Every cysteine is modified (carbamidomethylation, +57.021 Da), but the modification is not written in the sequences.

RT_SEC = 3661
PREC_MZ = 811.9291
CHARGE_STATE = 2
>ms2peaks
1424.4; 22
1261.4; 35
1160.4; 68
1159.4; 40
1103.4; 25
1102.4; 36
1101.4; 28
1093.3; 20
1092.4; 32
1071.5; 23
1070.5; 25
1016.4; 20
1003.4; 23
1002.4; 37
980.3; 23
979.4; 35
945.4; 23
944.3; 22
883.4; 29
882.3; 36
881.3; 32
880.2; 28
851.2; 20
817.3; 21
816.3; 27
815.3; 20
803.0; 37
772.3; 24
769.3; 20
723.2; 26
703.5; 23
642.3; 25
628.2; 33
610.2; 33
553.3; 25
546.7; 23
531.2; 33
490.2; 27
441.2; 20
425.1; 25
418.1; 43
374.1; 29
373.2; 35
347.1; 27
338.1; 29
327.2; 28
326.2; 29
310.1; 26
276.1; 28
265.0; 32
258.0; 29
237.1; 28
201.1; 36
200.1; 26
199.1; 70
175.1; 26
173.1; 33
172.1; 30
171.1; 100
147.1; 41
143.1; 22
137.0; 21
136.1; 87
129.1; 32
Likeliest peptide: [+42.0106]-ASHSQGIQQLLAAEK, 0.99
Mods: acetylation on the N-terminus; Molecular formula: C69H115N21O24; Monoisotopic mass: 1621.8424 Da; Intensity explained: 36%; From protein: V-type proton ATPase subunit G (A0A913X567); Taxon: Exaiptasia diaphana; Precursor neutral mass: 1621.844 Da; Order taken from the database: A1-S2
Matched peaks: y1-18 at 129.1, y1 at 147.1, a2 at 173.1, b2 at 201.1, y2-18 at 258.0, y2 at 276.1, a3 at 310.1, b3 at 338.1, y3 at 347.1, y4 at 418.1, b4 at 425.1, b9^2 at 490.2, y5 at 531.2, b10^2 at 546.7, b5 at 553.3, b6 at 610.2, b7 at 723.2, y7 at 772.3, p-18^2 at 803.0, b8 at 851.2, b9 at 979.4, b9 M+1 at 980.3, y10 at 1070.5, b10 at 1092.4, b10 M+1 at 1093.3

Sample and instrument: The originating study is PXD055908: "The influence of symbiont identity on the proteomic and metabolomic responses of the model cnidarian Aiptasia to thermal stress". The material is from Exaiptasia diaphana. Conditions of this sample: material: host tissue fraction (symbionts removed). Proteins were cut into peptides with trypsin. Recorded with HCD fragmentation (instrument: Orbitrap Fusion Lumos). Expect fragment mass errors of up to 0.5 m/z.